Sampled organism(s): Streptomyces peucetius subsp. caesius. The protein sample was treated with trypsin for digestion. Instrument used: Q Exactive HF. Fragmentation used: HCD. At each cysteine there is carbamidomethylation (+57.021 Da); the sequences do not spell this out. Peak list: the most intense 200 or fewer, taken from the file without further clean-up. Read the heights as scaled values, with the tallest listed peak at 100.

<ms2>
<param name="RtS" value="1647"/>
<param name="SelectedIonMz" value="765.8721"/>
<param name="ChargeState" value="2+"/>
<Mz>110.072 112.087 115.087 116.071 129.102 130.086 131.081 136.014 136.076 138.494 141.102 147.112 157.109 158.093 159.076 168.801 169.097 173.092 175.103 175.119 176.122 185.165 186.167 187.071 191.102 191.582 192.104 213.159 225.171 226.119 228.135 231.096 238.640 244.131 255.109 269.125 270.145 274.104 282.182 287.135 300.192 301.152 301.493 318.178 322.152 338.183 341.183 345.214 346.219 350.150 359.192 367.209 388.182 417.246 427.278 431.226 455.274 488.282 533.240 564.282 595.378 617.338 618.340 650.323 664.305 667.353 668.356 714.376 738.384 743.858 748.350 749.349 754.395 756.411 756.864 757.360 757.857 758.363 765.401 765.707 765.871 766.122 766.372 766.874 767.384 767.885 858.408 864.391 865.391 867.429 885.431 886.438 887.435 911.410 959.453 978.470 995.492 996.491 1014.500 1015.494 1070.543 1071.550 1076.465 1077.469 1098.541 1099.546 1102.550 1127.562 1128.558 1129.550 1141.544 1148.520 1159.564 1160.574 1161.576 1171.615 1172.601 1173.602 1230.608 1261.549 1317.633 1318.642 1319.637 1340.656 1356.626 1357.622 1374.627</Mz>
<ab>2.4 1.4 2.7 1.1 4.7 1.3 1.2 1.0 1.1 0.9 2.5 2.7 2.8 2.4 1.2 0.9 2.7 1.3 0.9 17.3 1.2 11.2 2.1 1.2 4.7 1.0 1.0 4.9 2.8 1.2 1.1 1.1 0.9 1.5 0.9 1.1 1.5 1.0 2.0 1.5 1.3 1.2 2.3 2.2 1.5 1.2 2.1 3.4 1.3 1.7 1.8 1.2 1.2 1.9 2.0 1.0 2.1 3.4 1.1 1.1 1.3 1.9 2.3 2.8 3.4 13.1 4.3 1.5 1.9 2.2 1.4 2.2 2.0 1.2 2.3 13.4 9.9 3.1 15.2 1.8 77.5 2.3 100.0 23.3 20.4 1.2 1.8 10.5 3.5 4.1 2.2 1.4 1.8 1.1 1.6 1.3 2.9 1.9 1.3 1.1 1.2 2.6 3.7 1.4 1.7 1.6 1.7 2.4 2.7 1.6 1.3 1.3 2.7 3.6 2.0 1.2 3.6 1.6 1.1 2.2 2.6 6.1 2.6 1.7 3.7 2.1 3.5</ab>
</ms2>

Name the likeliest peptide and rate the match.
1) RLNAPDAEQMTER, 0.99

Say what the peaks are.
immonium R-NH3 112.09 | y(1)-H2O 157.11 | y(1)-NH3 158.09 | y(1) 175.12 | y(1) M+1 176.12 | y(2)-NH3 287.14 | b(3)-NH3 367.21 | y(3)-NH3 388.18 | a(4) 427.28 | b(4) 455.27 | b(6)-NH3 650.32 | y(5) 664.31 | b(6) 667.35 | b(6) M+1 668.36 | b(7) 738.38 | precursor-H2O++ 756.86 | precursor-NH3++ 757.36 | precursor-NH3++ M+1 757.86 | precursor-NH3++ M+2 758.36 | precursor++ 765.87 | precursor++ M+1 766.37 | precursor++ M+2 766.87 | y(7) 864.39 | y(7) M+1 865.39 | b(8) 867.43 | b(9)-NH3 978.47 | b(9) 995.49 | b(9) M+1 996.49 | y(9) 1076.47 | y(9) M+1 1077.47 | y(11) 1261.55 | b(12) 1356.63 | b(12) M+1 1357.62 | y(12) 1374.63